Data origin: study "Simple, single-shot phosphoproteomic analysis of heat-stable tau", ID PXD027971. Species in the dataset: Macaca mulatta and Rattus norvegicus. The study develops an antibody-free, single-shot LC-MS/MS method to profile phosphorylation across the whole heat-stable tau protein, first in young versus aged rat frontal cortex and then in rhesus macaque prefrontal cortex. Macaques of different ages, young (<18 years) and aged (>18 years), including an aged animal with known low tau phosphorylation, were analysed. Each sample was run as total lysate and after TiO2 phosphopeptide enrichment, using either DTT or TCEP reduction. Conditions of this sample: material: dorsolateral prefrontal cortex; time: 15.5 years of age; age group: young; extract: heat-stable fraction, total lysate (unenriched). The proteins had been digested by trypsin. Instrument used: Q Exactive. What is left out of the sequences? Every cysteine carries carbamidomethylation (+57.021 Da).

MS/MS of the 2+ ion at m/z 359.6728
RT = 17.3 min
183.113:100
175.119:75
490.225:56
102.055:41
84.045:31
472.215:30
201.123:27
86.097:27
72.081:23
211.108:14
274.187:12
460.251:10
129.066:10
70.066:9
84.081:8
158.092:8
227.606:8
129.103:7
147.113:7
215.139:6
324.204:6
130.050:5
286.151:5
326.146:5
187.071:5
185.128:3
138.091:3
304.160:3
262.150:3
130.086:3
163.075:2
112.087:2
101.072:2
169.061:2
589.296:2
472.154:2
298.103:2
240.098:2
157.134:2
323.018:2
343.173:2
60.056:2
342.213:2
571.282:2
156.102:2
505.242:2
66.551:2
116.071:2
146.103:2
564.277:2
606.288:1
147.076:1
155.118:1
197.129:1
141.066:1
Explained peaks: no ion series assigned
Peptide matches: no reliable match
Neutral mass: 717.331 Da